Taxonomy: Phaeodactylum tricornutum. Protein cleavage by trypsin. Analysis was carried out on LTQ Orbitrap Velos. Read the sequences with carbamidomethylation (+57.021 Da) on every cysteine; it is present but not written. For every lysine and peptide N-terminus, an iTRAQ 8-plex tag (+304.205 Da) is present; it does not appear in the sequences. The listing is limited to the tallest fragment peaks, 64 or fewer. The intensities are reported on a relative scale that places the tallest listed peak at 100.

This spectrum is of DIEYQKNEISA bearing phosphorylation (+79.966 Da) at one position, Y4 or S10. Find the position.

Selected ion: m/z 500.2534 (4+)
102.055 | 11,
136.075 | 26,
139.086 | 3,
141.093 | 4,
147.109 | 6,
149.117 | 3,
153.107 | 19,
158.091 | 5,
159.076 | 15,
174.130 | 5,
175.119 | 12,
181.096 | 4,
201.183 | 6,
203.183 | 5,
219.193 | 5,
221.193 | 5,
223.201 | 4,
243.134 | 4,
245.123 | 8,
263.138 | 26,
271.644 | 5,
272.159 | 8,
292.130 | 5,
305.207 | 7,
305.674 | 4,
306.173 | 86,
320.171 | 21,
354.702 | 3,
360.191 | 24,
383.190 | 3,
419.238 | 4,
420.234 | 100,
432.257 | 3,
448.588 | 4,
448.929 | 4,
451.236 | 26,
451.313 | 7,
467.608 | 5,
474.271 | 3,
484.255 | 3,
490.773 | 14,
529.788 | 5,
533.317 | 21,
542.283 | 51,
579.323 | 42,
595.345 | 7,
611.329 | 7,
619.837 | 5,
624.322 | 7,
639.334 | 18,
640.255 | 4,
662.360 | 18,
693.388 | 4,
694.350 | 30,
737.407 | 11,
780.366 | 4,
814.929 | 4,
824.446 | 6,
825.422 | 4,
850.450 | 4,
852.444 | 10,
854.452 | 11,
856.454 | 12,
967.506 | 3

The residue carrying it is S10: DIEYQKNEIS[Phospho]A. b6++ at 693.388, b8++ at 814.929 and b4 at 825.422 can be matched with the modification on S10, but not with it on Y4.

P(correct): 0.99
Ions assigned: Imm-E = 102.055 | Imm-Y = 136.075 | y2-H3PO4 = 159.076 | y3-H3PO4 = 272.159 | tag ion = 305.207 | b1 = 420.234 | y6-H3PO4++ = 474.271 | b2 = 533.317 | b3 = 662.360 | b6++ = 693.388 | b8++ = 814.929 | b4 = 825.422